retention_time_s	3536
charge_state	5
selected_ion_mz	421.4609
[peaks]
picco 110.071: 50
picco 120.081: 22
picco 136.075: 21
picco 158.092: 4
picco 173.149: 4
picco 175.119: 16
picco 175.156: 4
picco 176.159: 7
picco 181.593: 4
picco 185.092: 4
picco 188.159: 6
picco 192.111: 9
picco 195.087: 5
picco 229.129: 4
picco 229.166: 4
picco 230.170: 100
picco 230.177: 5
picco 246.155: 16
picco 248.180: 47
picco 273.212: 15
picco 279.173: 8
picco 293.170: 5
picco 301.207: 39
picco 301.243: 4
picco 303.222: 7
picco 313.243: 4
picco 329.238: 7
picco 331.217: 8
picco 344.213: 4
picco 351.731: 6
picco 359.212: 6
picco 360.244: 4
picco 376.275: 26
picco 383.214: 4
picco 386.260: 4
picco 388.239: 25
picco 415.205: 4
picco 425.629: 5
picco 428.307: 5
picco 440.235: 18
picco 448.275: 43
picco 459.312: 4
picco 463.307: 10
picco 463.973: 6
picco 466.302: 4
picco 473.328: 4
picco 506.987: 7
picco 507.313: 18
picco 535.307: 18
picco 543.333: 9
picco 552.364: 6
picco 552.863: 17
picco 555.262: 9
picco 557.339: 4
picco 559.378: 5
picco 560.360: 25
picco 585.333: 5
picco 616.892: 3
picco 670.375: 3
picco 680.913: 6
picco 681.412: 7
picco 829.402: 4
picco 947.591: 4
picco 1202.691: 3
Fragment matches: 110.071 -> immonium H; 120.081 -> immonium F; 230.170 -> tag ion; 273.212 -> a1; 293.170 -> b3²⁺; 301.207 -> b1; 376.275 -> y1; 415.205 -> b5²⁺; 425.629 -> y5³⁺; 448.275 -> b2; 459.312 -> y4²⁺; 463.307 -> y2; 463.973 -> y6³⁺; 506.987 -> y7³⁺; 543.333 -> y3-NH3; 557.339 -> a3; 560.360 -> y3; 585.333 -> b3; 829.402 -> b5
Call: [TMT6plex]-AFHEDK[TMT6plex]K[TMT6plex]PSK[TMT6plex]
Assignment confidence: 0.99
Modifications: a TMT 6/10/11-plex tag on the N-terminus, a TMT 6/10/11-plex tag on K6, a TMT 6/10/11-plex tag on K7 and a TMT 6/10/11-plex tag on K10
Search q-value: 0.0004
Measured neutral mass: 2102.268 Da

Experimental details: The sample material stems from Sus scrofa domesticus. Experimental condition: material: lung tissue; tmt mix: control and hydrogen sulfide inhalation lung samples; fraction: fraction 4. Proteolytic enzyme: trypsin. Instrument and fragmentation method: Orbitrap Fusion Lumos, HCD.